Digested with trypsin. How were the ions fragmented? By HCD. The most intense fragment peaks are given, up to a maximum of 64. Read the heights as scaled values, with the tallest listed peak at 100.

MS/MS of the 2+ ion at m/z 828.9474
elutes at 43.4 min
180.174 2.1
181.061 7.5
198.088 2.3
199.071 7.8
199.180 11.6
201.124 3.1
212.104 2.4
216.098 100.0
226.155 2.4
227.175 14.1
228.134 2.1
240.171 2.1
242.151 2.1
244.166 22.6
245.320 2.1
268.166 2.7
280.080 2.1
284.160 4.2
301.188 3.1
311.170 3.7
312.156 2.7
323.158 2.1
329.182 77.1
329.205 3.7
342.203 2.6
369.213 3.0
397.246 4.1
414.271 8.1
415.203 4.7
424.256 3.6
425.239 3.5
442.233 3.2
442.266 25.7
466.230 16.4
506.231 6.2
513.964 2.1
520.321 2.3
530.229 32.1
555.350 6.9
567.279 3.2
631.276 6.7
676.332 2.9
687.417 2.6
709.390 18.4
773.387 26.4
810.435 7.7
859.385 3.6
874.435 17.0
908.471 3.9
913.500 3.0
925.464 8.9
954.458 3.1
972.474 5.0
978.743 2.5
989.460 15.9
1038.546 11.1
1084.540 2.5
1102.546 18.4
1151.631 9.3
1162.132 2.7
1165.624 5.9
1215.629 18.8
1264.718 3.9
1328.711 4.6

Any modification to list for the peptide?
Yes, report oxidation on M12.

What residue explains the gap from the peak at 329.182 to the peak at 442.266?
The separation is 113.084, consistent with leucine or isoleucine (L/I) at residue mass 113.084.

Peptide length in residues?
Length: 15 residues.

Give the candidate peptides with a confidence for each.
SQIIILDTPGIM[Oxidation]DPK
Match confidence: very high
Other possibilities: none close

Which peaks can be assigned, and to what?
198.088  b2-H2O+
199.071  b2-NH3+
199.180  II-CO internal
216.098  b2+
226.155  y2-H2O+
227.175  II internal
242.151  QI internal
244.166  y2+
268.166  PGI internal
301.188  a3+
311.170  b3-H2O+
312.156  b3-NH3+
329.182  b3+
342.203  ILD internal
369.213  TPGI internal
414.271  a4+
415.203  PGIM[Oxidation] internal
424.256  b4-H2O+
425.239  b4-NH3+
442.233  y4-CH4SO+
442.266  b4+
506.231  y4+
530.229  PGIM[Oxidation]D internal
555.350  b5+
676.332  y6+
709.390  y7-CH4SO+
773.387  y7+
810.435  y8-CH4SO+
874.435  y8+
925.464  y9-CH4SO+
989.460  y9+
1038.546  y10-CH4SO+
1084.540  y10-H2O+
1102.546  y10+
1151.631  y11-CH4SO+
1215.629  y11+
1264.718  y12-CH4SO+
1328.711  y12+

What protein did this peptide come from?
GTPase Era (era, Q8KFN3), residues 56 to 70.

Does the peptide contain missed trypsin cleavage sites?
Missed cleavages: none.

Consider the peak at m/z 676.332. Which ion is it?
m/z 676.332: y6+, the last 6 residues (GIMDPK), charge 1+.